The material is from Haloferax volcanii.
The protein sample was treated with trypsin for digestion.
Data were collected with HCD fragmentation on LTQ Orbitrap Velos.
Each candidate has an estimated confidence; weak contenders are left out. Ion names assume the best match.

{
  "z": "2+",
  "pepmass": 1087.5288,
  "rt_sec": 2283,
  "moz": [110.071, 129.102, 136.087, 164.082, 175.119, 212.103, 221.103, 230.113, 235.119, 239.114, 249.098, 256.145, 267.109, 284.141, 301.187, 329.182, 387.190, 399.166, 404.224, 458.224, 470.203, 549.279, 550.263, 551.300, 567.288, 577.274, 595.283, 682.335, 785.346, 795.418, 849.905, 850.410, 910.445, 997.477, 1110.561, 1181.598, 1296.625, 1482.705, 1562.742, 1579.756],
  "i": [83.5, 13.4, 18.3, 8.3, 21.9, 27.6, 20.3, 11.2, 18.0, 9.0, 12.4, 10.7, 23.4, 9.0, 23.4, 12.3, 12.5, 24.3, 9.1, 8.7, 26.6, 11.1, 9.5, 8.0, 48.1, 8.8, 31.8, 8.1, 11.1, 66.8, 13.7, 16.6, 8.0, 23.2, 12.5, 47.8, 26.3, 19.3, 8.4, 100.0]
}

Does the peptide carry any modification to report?
Modifications to report: none.

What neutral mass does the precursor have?
2173.043 Da [(m/z − 1.00728) × 2].

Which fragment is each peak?
175.119,y1+ +R
404.224,y3+ +TQ
682.335,y5+ +MF
795.418,y6+ +L
910.445,y7+ +D
997.477,y8+ +S
1110.561,y9+ +I
1181.598,y10+ +A
1296.625,y11+ +D
1482.705,y12+ +W
1579.756,y13+ +P
230.113,b3+ +ATG
329.182,b4+ +V
458.224,b5+ +E
595.283,b6+ +H
1562.742,y13-NH3+
849.905,y14-H2O++
212.103,b3-H2O+
577.274,b6-H2O+
301.187,a4+
567.288,a6+
235.119,internal HP
239.114,internal EH-CO
249.098,internal EH-H2O
256.145,internal PW-CO
267.109,internal EH
284.141,internal PW
387.190,internal TGVE
399.166,internal PWD
470.203,internal PWDA
110.071,imm(H)
850.410,y14-H2O++ isotope

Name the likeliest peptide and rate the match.
ATGVEHPWDAISDLMFTQR
How sure: 90%

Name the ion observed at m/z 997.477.
What appears at m/z 997.477 is y8+, namely the last 8 residues (SDLMFTQR), charge 1+.

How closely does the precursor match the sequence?
Calculated m/z: 1087.5204; error: +7.7 ppm.

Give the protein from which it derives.
ATP-binding protein (JK351_12610, A0A8T5CEP5), residues 69 to 87 (shared; other genes: 1).

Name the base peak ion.
Ion y13+ is the peak at m/z 1579.756: the last 13 residues (PWDAISDLMFTQR), charge 1+.